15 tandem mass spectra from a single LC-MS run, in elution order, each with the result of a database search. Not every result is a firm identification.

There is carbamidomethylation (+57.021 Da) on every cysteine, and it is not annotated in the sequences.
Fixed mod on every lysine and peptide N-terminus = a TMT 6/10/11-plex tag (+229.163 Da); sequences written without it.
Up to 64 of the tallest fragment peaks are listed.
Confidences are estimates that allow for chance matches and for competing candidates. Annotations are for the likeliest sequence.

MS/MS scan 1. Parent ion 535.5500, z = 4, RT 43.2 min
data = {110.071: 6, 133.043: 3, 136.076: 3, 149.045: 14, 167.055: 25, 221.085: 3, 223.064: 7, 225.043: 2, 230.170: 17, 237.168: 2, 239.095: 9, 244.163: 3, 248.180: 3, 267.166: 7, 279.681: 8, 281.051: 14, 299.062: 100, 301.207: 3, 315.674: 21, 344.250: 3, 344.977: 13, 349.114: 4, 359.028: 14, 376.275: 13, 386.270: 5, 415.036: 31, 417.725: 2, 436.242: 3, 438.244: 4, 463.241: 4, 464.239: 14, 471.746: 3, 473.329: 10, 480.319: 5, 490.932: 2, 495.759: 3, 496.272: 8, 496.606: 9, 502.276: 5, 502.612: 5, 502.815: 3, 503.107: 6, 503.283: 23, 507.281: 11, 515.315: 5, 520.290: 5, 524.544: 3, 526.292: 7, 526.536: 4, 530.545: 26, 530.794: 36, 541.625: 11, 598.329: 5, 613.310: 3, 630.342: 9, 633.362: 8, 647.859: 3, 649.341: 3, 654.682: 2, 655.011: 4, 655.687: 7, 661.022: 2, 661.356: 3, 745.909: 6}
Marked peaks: 530.79 is p-NH3++++; 530.55 is p-H2O++++; 503.28 is y11+++; 315.67 is b3++; 230.17 is tag ion; 376.28 is y1; 541.63 is y12+++; 473.33 is y2; 630.34 is b3; 633.36 is y3; 745.91 is y11-NH3++; 515.32 is b2; 598.33 is y8++; 386.27 is b1; 502.61 is b11+++ isotope; 520.29 is b7++; 502.28 is b11+++; 463.24 is y6-NH3++; 613.31 is b3-NH3; 471.75 is y6++; 133.04 is immonium C(cam); 647.86 is y9++; 237.17 is y2++
Shortlist:
  REN(deam)GRVPRPPDCPK with an M+2 precursor [90%]
Intensity explained: 38% | Bonds covered: 10 of 13 | Stretches of unproven order: G4-R5, P9-D11

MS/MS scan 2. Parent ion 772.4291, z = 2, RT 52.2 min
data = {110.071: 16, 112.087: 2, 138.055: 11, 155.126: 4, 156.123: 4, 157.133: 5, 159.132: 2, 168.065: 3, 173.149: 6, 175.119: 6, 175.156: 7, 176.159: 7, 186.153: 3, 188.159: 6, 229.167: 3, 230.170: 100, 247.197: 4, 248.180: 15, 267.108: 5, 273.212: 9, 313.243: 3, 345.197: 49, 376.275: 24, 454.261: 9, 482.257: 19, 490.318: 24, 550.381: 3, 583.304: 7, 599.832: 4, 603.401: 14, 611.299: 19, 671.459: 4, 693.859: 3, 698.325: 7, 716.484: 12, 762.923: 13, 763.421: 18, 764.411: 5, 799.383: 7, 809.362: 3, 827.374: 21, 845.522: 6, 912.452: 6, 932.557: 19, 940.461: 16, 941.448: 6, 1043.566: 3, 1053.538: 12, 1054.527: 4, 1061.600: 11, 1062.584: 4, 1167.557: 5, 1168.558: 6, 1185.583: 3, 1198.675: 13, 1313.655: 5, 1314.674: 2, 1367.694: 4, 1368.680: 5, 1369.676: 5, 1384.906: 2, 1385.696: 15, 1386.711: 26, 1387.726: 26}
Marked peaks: 230.17 is tag ion; 345.20 is b1; 490.32 is y2; 376.28 is y1; 827.37 is b5; 932.56 is y6; 611.30 is b3; 482.26 is b2; 763.42 is p-NH3++; 940.46 is b6; 110.07 is immonium H; 603.40 is y3; 762.92 is p-H2O++; 1198.68 is y8; 716.48 is y4; 1053.54 is b7; 1061.60 is y7; 454.26 is a2; 698.33 is b4; 583.30 is a3; 845.52 is y5; 267.11 is internal HE; 599.83 is y8++; 809.36 is b5-H2O
Shortlist:
  DHESELLNK with an M+1 precursor [99%]
Intensity explained: 64% | Bonds covered: 8 of 8 | Taxon: Canis lupus | Stretches of unproven order: none

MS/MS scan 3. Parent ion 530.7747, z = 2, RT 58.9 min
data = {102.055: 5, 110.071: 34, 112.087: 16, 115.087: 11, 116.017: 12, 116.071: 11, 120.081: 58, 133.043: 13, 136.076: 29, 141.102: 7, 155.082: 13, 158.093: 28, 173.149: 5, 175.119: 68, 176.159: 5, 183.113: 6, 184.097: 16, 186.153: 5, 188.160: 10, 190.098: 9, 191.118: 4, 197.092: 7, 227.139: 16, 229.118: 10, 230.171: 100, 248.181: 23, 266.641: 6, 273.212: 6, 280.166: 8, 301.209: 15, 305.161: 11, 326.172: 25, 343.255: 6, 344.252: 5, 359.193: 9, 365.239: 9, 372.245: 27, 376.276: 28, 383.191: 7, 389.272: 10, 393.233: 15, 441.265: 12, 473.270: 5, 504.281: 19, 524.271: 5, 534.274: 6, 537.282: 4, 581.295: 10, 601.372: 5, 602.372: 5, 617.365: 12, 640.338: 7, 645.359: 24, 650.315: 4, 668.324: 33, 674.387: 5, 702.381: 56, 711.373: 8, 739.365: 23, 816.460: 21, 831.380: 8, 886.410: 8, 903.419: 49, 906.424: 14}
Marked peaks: 230.17 is tag ion; 175.12 is y1; 120.08 is immonium F; 668.32 is b4; 136.08 is immonium Y; 158.09 is y1-NH3; 739.37 is b5; 112.09 is immonium R-NH3; 393.23 is b1; 305.16 is y2-NH3; 581.30 is b3; 365.24 is a1; 711.37 is a5; 524.27 is b2; 537.28 is y5; 650.32 is b4-H2O
Shortlist:
  YMGSAFR [98%]
Intensity explained: 40% | Bonds covered: 6 of 6 | Stretches of unproven order: none

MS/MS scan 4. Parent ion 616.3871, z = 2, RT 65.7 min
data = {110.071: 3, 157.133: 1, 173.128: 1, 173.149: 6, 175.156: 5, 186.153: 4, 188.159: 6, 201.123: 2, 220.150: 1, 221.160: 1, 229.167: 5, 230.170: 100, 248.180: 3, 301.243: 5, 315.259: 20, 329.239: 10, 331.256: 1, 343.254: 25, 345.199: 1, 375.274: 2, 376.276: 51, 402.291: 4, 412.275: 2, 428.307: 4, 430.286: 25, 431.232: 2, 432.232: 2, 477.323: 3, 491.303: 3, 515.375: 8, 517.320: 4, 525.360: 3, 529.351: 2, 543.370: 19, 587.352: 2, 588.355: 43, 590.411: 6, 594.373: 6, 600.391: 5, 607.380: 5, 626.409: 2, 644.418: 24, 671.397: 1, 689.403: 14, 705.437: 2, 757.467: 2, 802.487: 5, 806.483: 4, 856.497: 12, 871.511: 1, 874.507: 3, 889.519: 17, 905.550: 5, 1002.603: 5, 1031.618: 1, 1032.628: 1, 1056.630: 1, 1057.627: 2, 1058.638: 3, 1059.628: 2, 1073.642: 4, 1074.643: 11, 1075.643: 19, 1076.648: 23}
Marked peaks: 230.17 is tag ion; 376.28 is y1; 588.36 is y3; 343.25 is b1; 430.29 is b2; 644.42 is b4; 315.26 is a1; 543.37 is b3; 889.52 is y6; 689.40 is y4; 856.50 is b6; 515.38 is a3; 802.49 is y5; 607.38 is p-H2O++; 402.29 is a2; 525.36 is b3-H2O; 491.30 is y2; 626.41 is b4-H2O; 201.12 is internal SL; 412.28 is b2-H2O; 871.51 is y6-H2O; 671.40 is y4-H2O; 173.13 is internal SL-CO
Shortlist:
  LSLTPDK [99%]
Intensity explained: 68% | Bonds covered: 6 of 6 | Stretches of unproven order: none

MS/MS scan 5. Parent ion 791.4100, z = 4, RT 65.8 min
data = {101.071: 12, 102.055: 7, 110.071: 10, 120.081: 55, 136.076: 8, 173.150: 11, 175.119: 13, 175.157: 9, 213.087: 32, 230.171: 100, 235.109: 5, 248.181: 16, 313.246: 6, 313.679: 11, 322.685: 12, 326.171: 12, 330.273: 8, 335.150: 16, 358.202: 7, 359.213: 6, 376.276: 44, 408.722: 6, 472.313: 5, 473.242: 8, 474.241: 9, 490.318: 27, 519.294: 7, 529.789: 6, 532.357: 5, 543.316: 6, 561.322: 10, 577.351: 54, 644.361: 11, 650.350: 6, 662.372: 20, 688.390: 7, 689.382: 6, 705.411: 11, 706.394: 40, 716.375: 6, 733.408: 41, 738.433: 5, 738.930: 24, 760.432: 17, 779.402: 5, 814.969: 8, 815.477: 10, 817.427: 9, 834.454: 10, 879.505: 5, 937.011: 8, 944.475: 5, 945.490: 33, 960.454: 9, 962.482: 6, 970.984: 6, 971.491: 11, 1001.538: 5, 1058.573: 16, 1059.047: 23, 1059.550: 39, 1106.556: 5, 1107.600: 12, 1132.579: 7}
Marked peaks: 230.17 is tag ion; 120.08 is immonium F; 577.35 is y3; 376.28 is y1; 733.41 is b5-CH4SO; 706.39 is y4; 945.49 is b7-CH4SO; 490.32 is y2; 662.37 is b4-CH4SO; 1058.57 is b8-CH4SO; 101.07 is immonium Q; 326.17 is internal PDL; 971.49 is y12++ isotope; 561.32 is b3-CH4SO; 834.45 is y5; 817.43 is y5-NH3; 688.39 is y4-H2O; 102.06 is immonium E; 970.98 is y12++; 716.38 is internal NKED; 408.72 is y5-H2O++; 779.40 is b5-H2O
Shortlist:
  M(ox)FTTAPDLVNKEDEDFQESNK with an M+1 precursor [85%]
  none of these [15%]
Intensity explained: 55% | Bonds covered: 6 of 20 | Stretches of unproven order: M1-V9, N10-F16

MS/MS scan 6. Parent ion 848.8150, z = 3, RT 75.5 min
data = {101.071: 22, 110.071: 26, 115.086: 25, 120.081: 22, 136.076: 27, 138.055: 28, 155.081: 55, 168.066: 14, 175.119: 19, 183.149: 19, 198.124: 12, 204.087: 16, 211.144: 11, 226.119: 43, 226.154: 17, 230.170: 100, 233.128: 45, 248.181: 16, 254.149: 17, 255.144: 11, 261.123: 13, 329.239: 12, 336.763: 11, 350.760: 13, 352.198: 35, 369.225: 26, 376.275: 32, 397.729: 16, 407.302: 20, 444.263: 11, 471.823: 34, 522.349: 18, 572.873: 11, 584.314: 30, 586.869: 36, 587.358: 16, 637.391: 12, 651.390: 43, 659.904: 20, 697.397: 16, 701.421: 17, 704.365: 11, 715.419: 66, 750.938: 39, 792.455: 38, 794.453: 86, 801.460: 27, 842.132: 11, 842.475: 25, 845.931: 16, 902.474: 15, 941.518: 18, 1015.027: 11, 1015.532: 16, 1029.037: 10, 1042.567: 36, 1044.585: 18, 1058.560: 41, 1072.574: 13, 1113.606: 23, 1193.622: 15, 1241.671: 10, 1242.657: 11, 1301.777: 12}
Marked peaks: 230.17 is tag ion; 794.45 is y8; 715.42 is b8++; 651.39 is b7++; 750.94 is b9++; 792.46 is b10-H2O++; 586.87 is b6++; 1042.57 is y10; 352.20 is y3-NH3; 471.82 is b4++; 584.31 is y6; 801.46 is b10++; 369.23 is y3; 842.48 is p-NH3+++; 1113.61 is y11; 101.07 is immonium Q; 120.08 is immonium F; 407.30 is b3++; 175.12 is y1; 183.15 is internal PL-CO; 941.52 is y9; 522.35 is b5++; 397.73 is y8++; 697.40 is y7; 350.76 is b2++; 1301.78 is b7; 211.14 is internal PL; 255.14 is y2-NH3; 1241.67 is y12
Shortlist:
  KLLETEEQATFPLGGTPPR with an M+2 precursor [99%]
Intensity explained: 56% | Bonds covered: 14 of 18 | Stretches of unproven order: K1-L2, G14-T16

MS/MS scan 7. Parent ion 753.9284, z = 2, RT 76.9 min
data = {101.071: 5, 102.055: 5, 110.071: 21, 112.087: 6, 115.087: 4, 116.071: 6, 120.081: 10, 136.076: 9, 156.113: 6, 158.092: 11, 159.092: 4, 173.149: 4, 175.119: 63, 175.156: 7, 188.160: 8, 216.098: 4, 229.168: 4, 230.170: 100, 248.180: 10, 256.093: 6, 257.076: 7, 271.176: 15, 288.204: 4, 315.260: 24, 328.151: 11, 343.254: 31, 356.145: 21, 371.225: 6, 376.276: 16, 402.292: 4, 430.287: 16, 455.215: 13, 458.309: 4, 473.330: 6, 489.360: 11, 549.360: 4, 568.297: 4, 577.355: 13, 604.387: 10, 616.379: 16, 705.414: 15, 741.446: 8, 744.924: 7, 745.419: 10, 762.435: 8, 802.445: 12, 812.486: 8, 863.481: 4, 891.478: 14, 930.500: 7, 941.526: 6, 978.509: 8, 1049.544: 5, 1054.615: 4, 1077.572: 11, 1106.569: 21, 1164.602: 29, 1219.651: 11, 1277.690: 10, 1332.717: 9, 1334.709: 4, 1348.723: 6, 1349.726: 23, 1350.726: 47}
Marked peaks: 230.17 is tag ion; 175.12 is y1; 343.25 is b1; 1164.60 is y11; 315.26 is a1; 1106.57 is b9; 616.38 is y6; 430.29 is b2; 271.18 is y2-NH3; 705.41 is b4; 891.48 is b6; 577.36 is b3; 802.45 is y8; 1219.65 is b10; 1077.57 is y10; 158.09 is y1-NH3; 745.42 is y7; 120.08 is immonium F; 762.44 is b5; 978.51 is b7; 744.92 is p-H2O++; 930.50 is y9; 112.09 is immonium R-NH3; 101.07 is immonium Q; 1049.54 is b8; 102.06 is immonium E; 549.36 is a3; 458.31 is y4; 402.29 is a2; 288.20 is y2; 863.48 is a6; 216.10 is internal SAG
Shortlist:
  LSFQGESAGLLR [99%]
Intensity explained: 61% | Bonds covered: 11 of 11 | Taxon: Canis lupus | Stretches of unproven order: none

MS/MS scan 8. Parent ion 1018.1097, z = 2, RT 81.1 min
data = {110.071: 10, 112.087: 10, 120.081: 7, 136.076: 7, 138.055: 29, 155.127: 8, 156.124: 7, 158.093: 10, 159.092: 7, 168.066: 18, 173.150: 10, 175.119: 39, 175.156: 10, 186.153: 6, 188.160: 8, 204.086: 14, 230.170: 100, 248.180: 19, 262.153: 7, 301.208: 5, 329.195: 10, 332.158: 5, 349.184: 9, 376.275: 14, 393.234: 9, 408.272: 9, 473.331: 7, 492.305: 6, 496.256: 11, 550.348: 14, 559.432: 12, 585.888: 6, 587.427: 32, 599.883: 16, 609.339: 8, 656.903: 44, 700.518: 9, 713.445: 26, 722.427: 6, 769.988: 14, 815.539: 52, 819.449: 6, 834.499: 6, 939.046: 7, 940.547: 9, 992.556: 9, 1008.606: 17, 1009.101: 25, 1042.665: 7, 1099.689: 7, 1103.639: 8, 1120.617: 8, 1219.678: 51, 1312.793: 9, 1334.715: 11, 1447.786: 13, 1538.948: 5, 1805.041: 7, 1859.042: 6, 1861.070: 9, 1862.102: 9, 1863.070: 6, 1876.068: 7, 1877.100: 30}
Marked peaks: 230.17 is tag ion; 815.54 is b3; 1219.68 is y11; 656.90 is b8++; 175.12 is y1; 587.43 is b1; 713.45 is b9++; 1009.10 is p-NH3++; 1008.61 is p-H2O++; 599.88 is b7++; 769.99 is b10++; 1447.79 is y13; 559.43 is a1; 1334.72 is y12; 496.26 is y4; 112.09 is immonium R-NH3; 158.09 is y1-NH3; 700.52 is b2; 349.18 is y3; 1312.79 is b8; 992.56 is y9; 609.34 is y5; 1120.62 is y10; 120.08 is immonium F; 1099.69 is b6; 262.15 is y2; 1042.67 is b5; 722.43 is y6; 819.45 is y7-NH3; 332.16 is y3-NH3; 1538.95 is b10
Shortlist:
  KIDVQGVNLLFSSR with an M+1 precursor [99%]
Intensity explained: 64% | Bonds covered: 13 of 13 | Stretches of unproven order: none

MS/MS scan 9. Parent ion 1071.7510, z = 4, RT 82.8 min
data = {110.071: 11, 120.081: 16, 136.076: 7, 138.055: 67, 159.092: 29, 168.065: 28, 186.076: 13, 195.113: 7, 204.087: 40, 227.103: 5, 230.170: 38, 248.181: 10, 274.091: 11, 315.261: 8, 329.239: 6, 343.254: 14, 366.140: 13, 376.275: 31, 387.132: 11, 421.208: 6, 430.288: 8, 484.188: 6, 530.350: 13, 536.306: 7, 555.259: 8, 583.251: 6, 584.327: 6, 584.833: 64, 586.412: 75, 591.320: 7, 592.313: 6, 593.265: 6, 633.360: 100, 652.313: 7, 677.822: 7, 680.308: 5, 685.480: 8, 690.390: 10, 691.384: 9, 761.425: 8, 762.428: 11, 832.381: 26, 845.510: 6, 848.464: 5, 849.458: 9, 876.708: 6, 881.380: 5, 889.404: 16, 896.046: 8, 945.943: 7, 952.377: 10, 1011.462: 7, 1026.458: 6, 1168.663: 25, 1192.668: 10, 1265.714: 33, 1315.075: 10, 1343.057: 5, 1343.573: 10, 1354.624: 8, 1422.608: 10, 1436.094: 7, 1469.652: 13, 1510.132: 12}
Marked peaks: 633.36 is y9++; 586.41 is y3; 584.83 is y8++; 230.17 is tag ion; 1265.71 is y9; 376.28 is y1; 159.09 is immonium W; 832.38 is b5; 1168.66 is y8; 889.40 is b6; 120.08 is immonium F; 387.13 is internal PEC; 110.07 is immonium H; 685.48 is y4; 195.11 is internal PP; 677.82 is b10++; 536.31 is y7++; 845.51 is y5; 1026.46 is b7; 583.25 is internal PPECV; 484.19 is internal PPEC; 329.24 is b1; 421.21 is internal PPPE; 680.31 is internal PPPECV; 227.10 is internal PE
Shortlist:
  VNCNN(deam)GHSLQNGHNIMTCTEDGWFPPPECVPLK with an M+2 precursor [70%]
  VNCN(deam)NGHSLQNGHNIMTCTEDGWFPPPECVPLK with an M+2 precursor [10%]
  VN(deam)CNNGHSLQNGHNIMTCTEDGWFPPPECVPLK with an M+2 precursor [10%]
Taxon: Canis lupus

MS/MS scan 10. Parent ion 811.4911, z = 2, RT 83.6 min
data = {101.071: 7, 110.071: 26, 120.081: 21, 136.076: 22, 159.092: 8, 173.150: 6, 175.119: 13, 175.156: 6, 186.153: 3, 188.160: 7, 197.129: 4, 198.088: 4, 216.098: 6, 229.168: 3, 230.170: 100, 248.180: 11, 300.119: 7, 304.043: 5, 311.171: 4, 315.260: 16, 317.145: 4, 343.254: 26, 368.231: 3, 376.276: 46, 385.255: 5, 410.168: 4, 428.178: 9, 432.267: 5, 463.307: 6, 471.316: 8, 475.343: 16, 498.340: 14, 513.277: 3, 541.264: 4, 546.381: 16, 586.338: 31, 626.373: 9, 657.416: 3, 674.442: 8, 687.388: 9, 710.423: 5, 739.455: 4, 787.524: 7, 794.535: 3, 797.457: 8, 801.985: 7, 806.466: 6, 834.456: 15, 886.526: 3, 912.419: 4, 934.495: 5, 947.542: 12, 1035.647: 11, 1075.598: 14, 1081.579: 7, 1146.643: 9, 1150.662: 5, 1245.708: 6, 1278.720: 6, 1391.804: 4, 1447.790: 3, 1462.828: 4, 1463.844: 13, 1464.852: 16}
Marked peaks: 230.17 is tag ion; 376.28 is y1; 586.34 is b3; 343.25 is b1; 120.08 is immonium F; 475.34 is y2; 546.38 is y3; 315.26 is a1; 834.46 is b5; 1075.60 is b7; 947.54 is b6; 1035.65 is y7; 1146.64 is b8; 687.39 is b4; 674.44 is y4; 471.32 is b2; 101.07 is immonium Q; 801.99 is p-H2O++; 787.52 is y5; 1245.71 is b9; 806.47 is a5; 1278.72 is y9; 1150.66 is y8; 657.42 is y4-NH3
Shortlist:
  LQDTFLQAVK with an M+1 precursor [99%]
Intensity explained: 59% | Bonds covered: 9 of 9 | Stretches of unproven order: none

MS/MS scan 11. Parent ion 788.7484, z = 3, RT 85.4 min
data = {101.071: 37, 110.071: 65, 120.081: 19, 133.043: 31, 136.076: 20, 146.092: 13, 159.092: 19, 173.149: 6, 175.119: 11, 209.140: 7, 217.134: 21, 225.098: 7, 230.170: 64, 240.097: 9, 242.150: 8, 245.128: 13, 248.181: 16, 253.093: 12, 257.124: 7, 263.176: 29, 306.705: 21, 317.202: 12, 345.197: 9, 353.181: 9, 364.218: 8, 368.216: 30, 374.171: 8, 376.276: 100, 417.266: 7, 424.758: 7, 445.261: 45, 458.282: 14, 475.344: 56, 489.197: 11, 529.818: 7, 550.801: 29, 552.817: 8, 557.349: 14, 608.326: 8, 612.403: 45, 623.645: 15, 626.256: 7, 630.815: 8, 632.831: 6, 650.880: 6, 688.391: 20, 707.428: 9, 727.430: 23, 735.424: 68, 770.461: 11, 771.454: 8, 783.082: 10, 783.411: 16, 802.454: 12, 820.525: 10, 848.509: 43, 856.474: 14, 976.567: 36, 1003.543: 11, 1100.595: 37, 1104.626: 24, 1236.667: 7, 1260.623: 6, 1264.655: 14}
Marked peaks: 110.07 is immonium H; 230.17 is tag ion; 101.07 is immonium Q; 136.08 is immonium Y; 159.09 is immonium W; 770.46 is b5; 175.12 is y1
Shortlist:
  ALNLEWYIDHNNAYQLR with an M+2 precursor [30%]
  HYRMTAAETIAWVRICR with an M+1 precursor [10%]
  none of these [60%]

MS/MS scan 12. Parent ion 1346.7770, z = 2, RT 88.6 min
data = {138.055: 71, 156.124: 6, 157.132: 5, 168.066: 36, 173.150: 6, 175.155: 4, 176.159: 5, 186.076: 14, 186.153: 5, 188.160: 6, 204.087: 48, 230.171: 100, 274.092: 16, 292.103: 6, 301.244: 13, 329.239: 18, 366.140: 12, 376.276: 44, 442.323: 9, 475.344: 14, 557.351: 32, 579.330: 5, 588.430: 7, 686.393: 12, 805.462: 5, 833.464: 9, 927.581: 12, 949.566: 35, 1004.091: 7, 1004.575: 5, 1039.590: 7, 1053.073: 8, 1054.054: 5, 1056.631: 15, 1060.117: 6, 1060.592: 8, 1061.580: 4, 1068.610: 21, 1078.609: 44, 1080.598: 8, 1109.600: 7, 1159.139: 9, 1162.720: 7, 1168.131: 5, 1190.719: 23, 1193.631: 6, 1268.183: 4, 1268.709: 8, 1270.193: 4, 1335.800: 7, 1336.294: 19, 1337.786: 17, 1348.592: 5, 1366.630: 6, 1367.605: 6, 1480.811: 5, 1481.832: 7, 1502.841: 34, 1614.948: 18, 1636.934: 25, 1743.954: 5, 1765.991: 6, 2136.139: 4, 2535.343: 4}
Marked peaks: 230.17 is tag ion; 376.28 is y1; 1078.61 is y7; 1502.84 is y11; 557.35 is b3; 1190.72 is b6; 1068.61 is y14++; 329.24 is b1; 1614.95 is b10; 1337.79 is p-H2O++; 475.34 is y2; 301.24 is a1; 686.39 is b4; 927.58 is y6; 442.32 is b2; 833.46 is b5; 1159.14 is b16++; 1053.07 is b14++; 1060.59 is y7-H2O; 1162.72 is a6; 1004.09 is y13++; 1109.60 is b15++; 588.43 is y3; 1193.63 is y8; 1765.99 is b11; 805.46 is a5; 1061.58 is y7-NH3
Shortlist:
  VLDEFKPLVDEPQNLVK with a sodium ion in place of a proton (+21.982 Da) (unlocalised) [90%]

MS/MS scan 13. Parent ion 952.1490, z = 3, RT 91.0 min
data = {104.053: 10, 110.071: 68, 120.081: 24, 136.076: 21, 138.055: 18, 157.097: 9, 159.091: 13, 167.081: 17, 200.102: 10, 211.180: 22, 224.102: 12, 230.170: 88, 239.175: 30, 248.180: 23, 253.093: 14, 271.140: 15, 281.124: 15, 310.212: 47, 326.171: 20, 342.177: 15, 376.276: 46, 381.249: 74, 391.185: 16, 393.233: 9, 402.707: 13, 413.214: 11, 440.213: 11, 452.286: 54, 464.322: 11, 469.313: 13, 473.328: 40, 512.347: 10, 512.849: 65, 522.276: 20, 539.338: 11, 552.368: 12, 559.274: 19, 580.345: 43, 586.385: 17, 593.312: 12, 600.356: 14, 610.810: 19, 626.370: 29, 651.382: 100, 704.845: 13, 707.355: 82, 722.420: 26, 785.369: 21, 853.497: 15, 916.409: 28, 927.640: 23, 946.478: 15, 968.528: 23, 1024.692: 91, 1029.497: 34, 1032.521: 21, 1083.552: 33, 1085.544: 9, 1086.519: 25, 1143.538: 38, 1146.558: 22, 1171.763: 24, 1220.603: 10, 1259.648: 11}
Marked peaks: 230.17 is tag ion; 707.36 is b4; 110.07 is immonium H; 376.28 is y1; 1083.55 is y7; 626.37 is y3; 120.08 is immonium F; 968.53 is y6; 1146.56 is b8; 1032.52 is b7; 136.08 is immonium Y; 326.17 is internal PLD; 522.28 is b2; 610.81 is y8++; 853.50 is y5; 946.48 is p-NH3+++; 593.31 is b3; 539.34 is y2; 440.21 is internal NPLD; 1259.65 is b9; 1220.60 is y8; 393.23 is b1
Shortlist:
  YEANPLDNIIFDHN(deam)DNISYK [99%]
Intensity explained: 36% | Bonds covered: 14 of 19 | Taxon: Canis lupus | Stretches of unproven order: P5-D7, I10-D12, N16-I17

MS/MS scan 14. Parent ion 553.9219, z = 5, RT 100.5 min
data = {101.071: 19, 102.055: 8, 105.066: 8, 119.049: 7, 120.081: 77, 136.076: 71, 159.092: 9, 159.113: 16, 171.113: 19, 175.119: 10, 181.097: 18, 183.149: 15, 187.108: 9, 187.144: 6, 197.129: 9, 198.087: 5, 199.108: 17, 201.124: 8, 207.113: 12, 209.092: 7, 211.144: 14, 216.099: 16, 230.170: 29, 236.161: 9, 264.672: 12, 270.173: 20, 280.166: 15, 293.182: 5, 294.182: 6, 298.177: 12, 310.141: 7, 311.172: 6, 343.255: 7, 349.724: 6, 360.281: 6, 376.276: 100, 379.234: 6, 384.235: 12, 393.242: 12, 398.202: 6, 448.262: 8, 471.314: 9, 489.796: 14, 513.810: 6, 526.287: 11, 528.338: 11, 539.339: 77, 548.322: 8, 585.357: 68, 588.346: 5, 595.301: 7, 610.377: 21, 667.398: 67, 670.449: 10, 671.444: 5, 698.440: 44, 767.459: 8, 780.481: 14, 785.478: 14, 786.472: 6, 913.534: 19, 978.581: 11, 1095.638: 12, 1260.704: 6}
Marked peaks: 376.28 is y1; 120.08 is immonium F; 539.34 is y2; 136.08 is immonium Y; 585.36 is b4; 667.40 is y4; 698.44 is b5; 230.17 is tag ion; 610.38 is y3; 270.17 is y2++; 913.53 is b7; 171.11 is internal GL; 101.07 is immonium Q; 181.10 is internal PT-H2O; 199.11 is internal PT; 159.11 is internal SV-CO; 216.10 is internal SQ; 280.17 is internal PLS-H2O; 183.15 is internal PL-CO; 211.14 is internal PL; 489.80 is y7++; 785.48 is b6; 780.48 is y5; 298.18 is internal PLS; 1095.64 is b9-H2O; 528.34 is b3; 526.29 is internal PLSVE; 978.58 is y7; 670.45 is a5; 187.11 is internal SV; 471.31 is b2; 201.12 is internal LS; 767.46 is b6-H2O; 102.06 is immonium E; 343.26 is b1; 198.09 is internal SQ-H2O
Shortlist:
  LQGGLSQLSFPLSVEPTLGAYK with an M+2 precursor [99%]
Intensity explained: 81% | Bonds covered: 13 of 21 | Stretches of unproven order: L8-E15, P16-T17

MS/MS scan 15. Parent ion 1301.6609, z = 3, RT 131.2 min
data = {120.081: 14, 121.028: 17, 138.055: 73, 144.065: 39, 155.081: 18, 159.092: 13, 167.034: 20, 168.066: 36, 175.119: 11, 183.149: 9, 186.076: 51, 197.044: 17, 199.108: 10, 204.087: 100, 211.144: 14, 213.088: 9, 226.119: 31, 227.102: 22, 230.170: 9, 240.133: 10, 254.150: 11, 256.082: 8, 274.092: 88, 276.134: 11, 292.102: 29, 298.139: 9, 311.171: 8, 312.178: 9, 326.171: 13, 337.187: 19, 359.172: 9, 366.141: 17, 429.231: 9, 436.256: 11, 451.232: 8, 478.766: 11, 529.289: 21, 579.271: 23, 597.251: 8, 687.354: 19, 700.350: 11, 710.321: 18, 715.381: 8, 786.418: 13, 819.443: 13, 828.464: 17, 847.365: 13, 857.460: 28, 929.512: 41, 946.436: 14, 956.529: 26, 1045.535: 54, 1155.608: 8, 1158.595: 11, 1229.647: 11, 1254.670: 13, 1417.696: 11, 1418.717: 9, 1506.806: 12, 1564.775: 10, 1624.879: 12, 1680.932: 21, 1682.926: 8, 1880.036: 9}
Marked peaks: 929.51 is b6; 579.27 is y4; 710.32 is y5; 828.46 is b5; 120.08 is immonium F; 946.44 is y7; 1254.67 is b9; 847.37 is y6; 159.09 is immonium W; 1624.88 is b12; 175.12 is y1; 1158.60 is y9; 230.17 is tag ion; 1155.61 is b8; 715.38 is b4
Shortlist:
  VEQELTPEVLQEWLDEMTETLLVVHMPCFR with an M+2 precursor [90%]
Intensity explained: 18% | Bonds covered: 12 of 29 | Stretches of unproven order: V1-E4, P7-E8, L10-E12, W13-L21, L22-V23, P27-F29

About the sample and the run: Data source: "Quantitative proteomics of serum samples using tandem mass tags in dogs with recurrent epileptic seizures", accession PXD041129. Organism of origin: Canis lupus. Serum proteins reduced, alkylated, acetone precipitated, trypsin digested, TMT six-plex labeled, combined with internal standard pool; nanoLC C18 120 min gradient, Q Exactive Plus DDA Top8. Sample details: material: serum. The proteins were cleaved with trypsin.